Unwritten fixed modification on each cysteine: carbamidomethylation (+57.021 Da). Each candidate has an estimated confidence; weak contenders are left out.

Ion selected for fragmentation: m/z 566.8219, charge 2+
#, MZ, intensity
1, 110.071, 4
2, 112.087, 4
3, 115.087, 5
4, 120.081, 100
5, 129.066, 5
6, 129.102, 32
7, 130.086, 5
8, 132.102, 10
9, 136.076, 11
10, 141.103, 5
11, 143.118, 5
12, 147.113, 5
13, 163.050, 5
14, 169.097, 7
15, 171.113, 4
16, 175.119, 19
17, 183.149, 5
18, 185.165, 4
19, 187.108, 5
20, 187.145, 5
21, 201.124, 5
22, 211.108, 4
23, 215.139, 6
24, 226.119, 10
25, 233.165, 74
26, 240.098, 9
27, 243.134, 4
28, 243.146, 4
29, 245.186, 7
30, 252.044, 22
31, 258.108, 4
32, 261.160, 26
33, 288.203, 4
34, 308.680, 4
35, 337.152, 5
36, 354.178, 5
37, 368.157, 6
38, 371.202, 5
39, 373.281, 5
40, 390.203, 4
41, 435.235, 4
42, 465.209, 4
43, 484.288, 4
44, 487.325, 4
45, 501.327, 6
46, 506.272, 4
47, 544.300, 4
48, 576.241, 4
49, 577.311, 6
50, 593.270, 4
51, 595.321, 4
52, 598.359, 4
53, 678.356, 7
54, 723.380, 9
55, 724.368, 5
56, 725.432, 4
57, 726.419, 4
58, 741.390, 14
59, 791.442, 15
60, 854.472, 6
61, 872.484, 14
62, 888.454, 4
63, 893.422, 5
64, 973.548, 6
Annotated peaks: immonium F 120.081, a2 233.165, b2 261.160, y7 872.484, y1 132.102, internal EQ-H2O 240.098, y2 245.186, y7-H2O 854.472, internal LE-CO 215.139, y3 373.281, internal QNK 371.202, b2-H2O 243.146, y5-NH3 598.359, y6-NH3 726.419, b3 390.203, b7 888.454, internal LE 243.134, y4 487.325, internal EQ 258.108, internal QNKL 484.288
Peptide: FLEQQNKLL (0.99)
Formula: C52H85N13O15; Calculated monoisotopic mass: 1131.6288 Da; Precursor error: +0.4 ppm; Share of listed intensity explained: 49%; Bond coverage: 6 of 8; Order taken from the database: F1-L2

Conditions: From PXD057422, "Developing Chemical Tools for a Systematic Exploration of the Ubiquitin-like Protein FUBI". Derived from Homo sapiens. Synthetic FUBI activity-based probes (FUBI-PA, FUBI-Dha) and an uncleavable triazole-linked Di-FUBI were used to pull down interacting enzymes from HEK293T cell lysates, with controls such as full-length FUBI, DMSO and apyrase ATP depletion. Sample conditions: strain: HEK293T; material: cell lysate pulldown; extract: neutravidin affinity pulldown. Enzyme: trypsin. What were the spectra measured on? Orbitrap Exploris 480. Note that fragments of known charge are reported as if singly charged.